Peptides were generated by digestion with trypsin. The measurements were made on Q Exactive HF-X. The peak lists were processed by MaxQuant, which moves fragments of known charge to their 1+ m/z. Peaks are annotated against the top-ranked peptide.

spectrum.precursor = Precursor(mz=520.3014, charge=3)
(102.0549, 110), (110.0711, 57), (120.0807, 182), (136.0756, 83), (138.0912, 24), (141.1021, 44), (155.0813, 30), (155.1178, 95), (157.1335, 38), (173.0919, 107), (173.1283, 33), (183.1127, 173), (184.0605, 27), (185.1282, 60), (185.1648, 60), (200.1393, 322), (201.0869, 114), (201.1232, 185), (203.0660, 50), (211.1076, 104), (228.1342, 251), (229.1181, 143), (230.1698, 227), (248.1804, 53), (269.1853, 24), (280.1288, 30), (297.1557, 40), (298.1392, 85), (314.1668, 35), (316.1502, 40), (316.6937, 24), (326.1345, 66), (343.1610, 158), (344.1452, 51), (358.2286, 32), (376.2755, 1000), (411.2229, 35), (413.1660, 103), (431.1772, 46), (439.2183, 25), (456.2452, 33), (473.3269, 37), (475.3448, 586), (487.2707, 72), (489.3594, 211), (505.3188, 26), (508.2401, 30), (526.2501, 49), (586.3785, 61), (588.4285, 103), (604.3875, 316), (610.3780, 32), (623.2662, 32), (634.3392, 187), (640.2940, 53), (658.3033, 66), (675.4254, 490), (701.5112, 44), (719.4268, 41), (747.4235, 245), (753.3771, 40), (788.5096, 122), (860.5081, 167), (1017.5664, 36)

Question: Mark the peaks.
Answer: y1 at 376.2755 | y2 at 475.3448 | y3 at 604.3875 | y4 at 675.4254 | y5 at 788.5096 | b2 at 228.1342 | b3 at 343.1610 | b4 at 456.2452 | b6 at 658.3033 | y3-18 at 586.3785 | b2-17 at 211.1076 | b3-17 at 326.1345 | b4-17 at 439.2183 | b6-18 at 640.2940 | b7-18 at 753.3771 | a2 at 200.1393 | int IA-28 at 157.1335 | int AE-28 at 173.0919 | int SI-28 at 173.1283 | int SI-18 at 183.1127 | int IA at 185.1282 | int AE at 201.0869 | int SI at 201.1232 | int DS at 203.0660 | int LD at 229.1181 | int LDS-18 at 298.1392 | int LDS at 316.1502 | int DLD at 344.1452 | int DLDS at 431.1772 | imm E at 102.0549 | cleaved tag at 230.1698

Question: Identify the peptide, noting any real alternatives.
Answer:
1. NLDLDSIIAEVK[TMT6plex] - high, 99%